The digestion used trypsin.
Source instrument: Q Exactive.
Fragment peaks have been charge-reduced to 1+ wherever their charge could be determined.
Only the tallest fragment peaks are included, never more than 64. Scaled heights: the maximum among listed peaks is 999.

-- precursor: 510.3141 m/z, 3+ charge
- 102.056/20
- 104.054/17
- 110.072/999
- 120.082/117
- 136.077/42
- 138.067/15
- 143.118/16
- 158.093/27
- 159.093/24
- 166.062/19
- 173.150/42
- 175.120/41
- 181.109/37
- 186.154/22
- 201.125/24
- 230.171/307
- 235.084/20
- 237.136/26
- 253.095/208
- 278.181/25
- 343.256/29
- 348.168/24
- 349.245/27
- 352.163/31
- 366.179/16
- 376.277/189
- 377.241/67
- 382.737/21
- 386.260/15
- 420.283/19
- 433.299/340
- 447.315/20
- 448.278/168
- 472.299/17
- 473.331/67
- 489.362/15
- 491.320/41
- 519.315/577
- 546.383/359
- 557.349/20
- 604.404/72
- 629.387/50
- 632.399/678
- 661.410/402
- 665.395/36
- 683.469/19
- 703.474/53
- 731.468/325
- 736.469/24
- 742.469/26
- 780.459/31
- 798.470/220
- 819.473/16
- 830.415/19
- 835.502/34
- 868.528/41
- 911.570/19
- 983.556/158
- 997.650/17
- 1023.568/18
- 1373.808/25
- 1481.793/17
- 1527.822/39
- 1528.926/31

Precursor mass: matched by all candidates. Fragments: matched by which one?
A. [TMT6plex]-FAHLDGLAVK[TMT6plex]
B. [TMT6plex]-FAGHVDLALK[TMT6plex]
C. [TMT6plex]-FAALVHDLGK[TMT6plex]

[TMT6plex]-FAALVHDLGK[TMT6plex], labeled C. Compare the matched b and y ions: 5 for A, 4 for B and 12 for C.

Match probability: 99%
Fragment annotation:
110.072: imm(H)
120.082: imm(F)
230.171: tag ion
237.136: int. VH
253.095: int. HD
349.245: a1
352.163: int. VHD
366.179: int. HDL
376.277: y1
377.241: b1
420.283: a2
433.299: y2
448.278: b2
491.320: a3
519.315: b3
546.383: y3
604.404: a4
632.399: b4
661.410: y4
703.474: a5
731.468: b5
780.459: y5-H2O
798.470: y5
868.528: b6
983.556: b7
1528.926: p